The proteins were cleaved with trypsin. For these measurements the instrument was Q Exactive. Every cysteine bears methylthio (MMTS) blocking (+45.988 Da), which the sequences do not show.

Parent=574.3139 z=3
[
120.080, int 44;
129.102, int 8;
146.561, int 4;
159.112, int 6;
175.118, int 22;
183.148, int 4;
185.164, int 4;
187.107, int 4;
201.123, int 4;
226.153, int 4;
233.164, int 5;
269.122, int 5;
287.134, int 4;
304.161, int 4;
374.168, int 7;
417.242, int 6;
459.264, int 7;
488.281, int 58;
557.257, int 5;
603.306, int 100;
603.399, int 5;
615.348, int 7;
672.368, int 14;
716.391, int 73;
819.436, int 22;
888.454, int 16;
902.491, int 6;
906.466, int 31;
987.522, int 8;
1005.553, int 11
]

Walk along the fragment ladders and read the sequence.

In neutral form, the 3+ precursor at m/z 574.3139 has a mass of 1719.920 Da.

y series, reading in from the C-terminus, initial value water plus a proton (19.018):
y1 175.118: +156.100 = R
y2 304.161: +129.043 = E
y3 417.242: +113.081 = L/I
y4 488.281: +71.039 = A
y5 603.306: +115.025 = D
y6 716.391: +113.085 = L/I
y8 902.491: +186.100 = a gap that could be S + V
MH+ - last y ion: 818.44 = a stretch of undetermined residues

For the b series, read from the N-terminus and start from a proton (1.007):
b2 226.153: +225.146 = a gap that could be K + P
b ion 615.348: +389.195 = a stretch of undetermined residues
b ion 672.368: +57.020 = G
b ion 819.436: +147.068 = F
b ion 906.466: +87.030 = S

Across the two ladders, b 906.466 to the complement of y 716.391: 99.08 = V

Reading, N- to C-terminus: [gap 225.146][gap 389.195]GFSVLDALER (unresolved stretches are given as masses). L stands for leucine or isoleucine, which have the same mass.

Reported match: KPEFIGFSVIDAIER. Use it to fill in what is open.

225.146 = KP (calculated 225.148)
389.195 = EFI (calculated 389.195)
Whole peptide: calculated 1719.920 Da, measured 1719.920.

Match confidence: 99%
Assigned peaks: immonium F (120.08) | SV-28 internal (159.11) | y1 (175.12) | SV internal (187.11) | b2 (226.15) | y2-17 (287.13) | y2 (304.16) | PEF internal (374.17) | y3 (417.24) | y4 (488.28) | y5 (603.31) | b5 (615.35) | b6 (672.37) | y6 (716.39) | b7 (819.44) | b8-18 (888.45) | y8 (902.49) | b8 (906.47) | b9-18 (987.52)